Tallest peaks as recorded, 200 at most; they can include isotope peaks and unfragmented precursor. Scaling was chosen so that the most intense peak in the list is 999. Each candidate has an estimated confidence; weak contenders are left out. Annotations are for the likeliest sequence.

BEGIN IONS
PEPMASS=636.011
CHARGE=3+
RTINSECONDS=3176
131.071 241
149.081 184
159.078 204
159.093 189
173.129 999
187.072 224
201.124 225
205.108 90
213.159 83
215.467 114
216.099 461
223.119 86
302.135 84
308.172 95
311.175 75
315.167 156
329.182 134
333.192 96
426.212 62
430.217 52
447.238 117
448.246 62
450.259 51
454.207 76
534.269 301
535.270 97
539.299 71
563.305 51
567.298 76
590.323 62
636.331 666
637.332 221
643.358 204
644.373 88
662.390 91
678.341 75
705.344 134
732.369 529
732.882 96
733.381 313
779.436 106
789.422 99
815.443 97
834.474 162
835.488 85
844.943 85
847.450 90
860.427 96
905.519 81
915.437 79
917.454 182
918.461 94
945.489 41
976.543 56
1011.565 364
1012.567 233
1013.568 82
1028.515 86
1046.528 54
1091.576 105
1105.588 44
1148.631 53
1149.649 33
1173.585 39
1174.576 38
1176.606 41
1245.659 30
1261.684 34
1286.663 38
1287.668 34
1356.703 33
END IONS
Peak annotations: 159.093 -> imm. W; 173.129 -> a2+; 201.124 -> b2+; 311.175 -> b3-H2O+; 329.182 -> b3+; 333.192 -> y2+; 447.238 -> y3+; 454.207 -> int(TNTH); 643.358 -> y5+; 732.882 -> y13++; 789.422 -> y14++; 815.443 -> y7+; 844.943 -> y15-NH3++; 1011.565 -> y9+; 1012.567 -> y9+ isotope; 1013.568 -> y9+ 2nd isotope; 1091.576 -> b10+; 1148.631 -> y10+; 1245.659 -> b12-H2O+
Proposed sequence: SLQLTNTHPVATPVNWK [very strong, 99%]
Bond coverage: 9 of 16 | Precursor neutral mass: 1905.011 Da

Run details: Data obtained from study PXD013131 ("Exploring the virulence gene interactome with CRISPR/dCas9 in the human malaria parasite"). Species of origin: Plasmodium falciparum 3D7. Experimental condition: strain: 3D7. Cleaved with trypsin. Acquisition: HCD on Q Exactive HF-X.